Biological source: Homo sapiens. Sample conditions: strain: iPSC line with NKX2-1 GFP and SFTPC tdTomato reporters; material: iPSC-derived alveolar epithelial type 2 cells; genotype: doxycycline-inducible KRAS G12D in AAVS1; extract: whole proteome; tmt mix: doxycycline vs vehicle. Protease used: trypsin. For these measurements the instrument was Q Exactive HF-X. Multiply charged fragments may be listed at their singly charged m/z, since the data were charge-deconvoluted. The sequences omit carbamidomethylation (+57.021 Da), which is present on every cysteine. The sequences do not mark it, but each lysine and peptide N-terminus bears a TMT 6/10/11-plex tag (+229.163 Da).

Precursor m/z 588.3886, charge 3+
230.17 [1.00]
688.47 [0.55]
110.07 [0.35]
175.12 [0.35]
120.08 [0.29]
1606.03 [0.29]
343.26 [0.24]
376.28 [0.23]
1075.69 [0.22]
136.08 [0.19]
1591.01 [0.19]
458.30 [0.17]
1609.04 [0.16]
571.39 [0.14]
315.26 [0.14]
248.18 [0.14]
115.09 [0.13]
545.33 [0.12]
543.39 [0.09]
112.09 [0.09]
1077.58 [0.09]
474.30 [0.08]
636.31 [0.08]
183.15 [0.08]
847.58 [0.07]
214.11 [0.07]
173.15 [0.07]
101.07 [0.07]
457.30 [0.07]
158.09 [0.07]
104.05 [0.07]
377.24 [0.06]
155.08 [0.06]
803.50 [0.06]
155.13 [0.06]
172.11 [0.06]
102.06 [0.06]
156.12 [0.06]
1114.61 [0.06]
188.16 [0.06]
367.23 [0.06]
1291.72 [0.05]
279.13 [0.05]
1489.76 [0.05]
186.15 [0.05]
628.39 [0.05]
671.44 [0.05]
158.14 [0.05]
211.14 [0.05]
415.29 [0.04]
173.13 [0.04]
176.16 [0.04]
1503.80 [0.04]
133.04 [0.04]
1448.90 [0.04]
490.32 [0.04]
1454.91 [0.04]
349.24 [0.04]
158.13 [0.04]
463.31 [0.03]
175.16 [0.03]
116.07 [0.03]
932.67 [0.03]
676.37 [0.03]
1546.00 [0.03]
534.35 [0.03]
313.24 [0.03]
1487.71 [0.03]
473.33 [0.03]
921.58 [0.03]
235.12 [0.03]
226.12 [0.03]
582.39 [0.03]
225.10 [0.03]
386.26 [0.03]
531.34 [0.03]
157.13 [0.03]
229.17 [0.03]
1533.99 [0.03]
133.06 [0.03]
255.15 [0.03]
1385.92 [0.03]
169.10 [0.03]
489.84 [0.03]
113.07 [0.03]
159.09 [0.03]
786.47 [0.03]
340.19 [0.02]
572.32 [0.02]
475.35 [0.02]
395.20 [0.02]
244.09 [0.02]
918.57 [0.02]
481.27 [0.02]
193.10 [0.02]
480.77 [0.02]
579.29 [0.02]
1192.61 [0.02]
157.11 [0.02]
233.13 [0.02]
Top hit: FIKIDGKVR (0.60) / FLKIDGKVR (0.35)
Precursor neutral mass: 1762.144 Da
Interpreted peaks (best match):
112.09	imm(R-NH3)
120.08	imm(F)
157.11	y1-H2O
158.09	y1-NH3
175.12	y1
230.17	whole tag
349.24	a1
377.24	b1
415.29	b3-H2O^2+
490.32	b2
582.39	prec-H2O^3+
671.44	y4-NH3
688.47	y4
786.47	y5-NH3
803.50	y5
847.58	b3
1075.69	b5